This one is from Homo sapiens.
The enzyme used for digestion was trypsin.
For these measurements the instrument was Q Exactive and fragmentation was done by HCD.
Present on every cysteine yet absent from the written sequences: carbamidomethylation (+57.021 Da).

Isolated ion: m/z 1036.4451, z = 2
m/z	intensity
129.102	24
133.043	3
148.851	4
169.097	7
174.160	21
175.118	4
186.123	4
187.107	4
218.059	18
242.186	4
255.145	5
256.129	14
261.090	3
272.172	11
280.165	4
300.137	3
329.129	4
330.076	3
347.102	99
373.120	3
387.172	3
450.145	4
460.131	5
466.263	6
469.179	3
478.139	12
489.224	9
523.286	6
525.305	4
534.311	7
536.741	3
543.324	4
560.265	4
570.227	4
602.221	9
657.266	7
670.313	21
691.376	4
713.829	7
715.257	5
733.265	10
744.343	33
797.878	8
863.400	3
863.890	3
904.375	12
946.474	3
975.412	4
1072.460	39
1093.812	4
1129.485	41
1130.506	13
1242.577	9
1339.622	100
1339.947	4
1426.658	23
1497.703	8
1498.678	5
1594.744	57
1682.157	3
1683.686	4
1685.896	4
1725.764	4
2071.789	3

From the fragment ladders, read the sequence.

The neutral mass is 2070.876 Da for the 2+ precursor at m/z 1036.4451.

y series from the C-terminal end, starting value H2O + H+ (19.018):
y1 175.118: +156.100 = R
y2 272.172: +97.054 = P
y4 489.224: +217.052 = tentatively C(+57.02) + G, order unknown
y5 560.265: +71.041 = A
y7 744.343: +184.078 = tentatively P + S, order unknown
y8 904.375: +160.032 = C(+57.02)
y9 975.412: +71.037 = A
y10 1072.460: +97.048 = P
y11 1129.485: +57.025 = G
y12 1242.577: +113.092 = L/I
y13 1339.622: +97.045 = P
y14 1426.658: +87.036 = S
y15 1497.703: +71.045 = A
y16 1594.744: +97.041 = P
Taking the last y ion from MH+ leaves 477.14 = a stretch that the mass alone does not identify

From the N-terminus, the b series, with one proton (1.007) as its origin:
b2 218.059: +217.052 = tentatively C(+57.02) + G, order unknown
b3 347.102: +129.043 = E
b4 478.139: +131.037 = M
b(n) 733.265: +255.126 = a stretch that the mass alone does not identify

Partial sequence: <gap 217.052>EMPASPLGPAC<gap 184.078>A<gap 217.052>PR. L is written for L/I.

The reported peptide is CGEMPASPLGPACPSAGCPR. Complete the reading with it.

C[Carbamidomethyl]G weighs 217.052, for the gap of 217.052.
PS weighs 184.085, for the gap of 184.078.
GC[Carbamidomethyl] weighs 217.052, for the gap of 217.052.
The whole peptide comes to 2070.874 Da, against 2070.876 measured.

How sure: 0.99
Identified fragments: 175.118 is y1 | 272.172 is y2 | 489.224 is y4 | 560.265 is y5 | 744.343 is y7 | 904.375 is y8 | 975.412 is y9 | 1072.460 is y10 | 536.741 is y10^2 | 1129.485 is y11 | 1242.577 is y12 | 1339.622 is y13 | 670.313 is y13^2 | 1426.658 is y14 | 713.829 is y14^2 | 1497.703 is y15 | 1594.744 is y16 | 797.878 is y16^2 | 1725.764 is y17 | 863.400 is y17^2 | 218.059 is b2 | 347.102 is b3 | 478.139 is b4 | 733.265 is b7 | 255.145 is y2-NH3 | 460.131 is b4-H2O | 715.257 is b7-H2O | 133.043 is a1 | 450.145 is a4 | 169.097 is int(PA) | 256.129 is int(PAS) | 261.090 is int(EM) | 300.137 is int(MPA) | 329.129 is int(PAC) | 387.172 is int(MPAS) | 466.263 is int(PASPL) | 523.286 is int(PASPLG)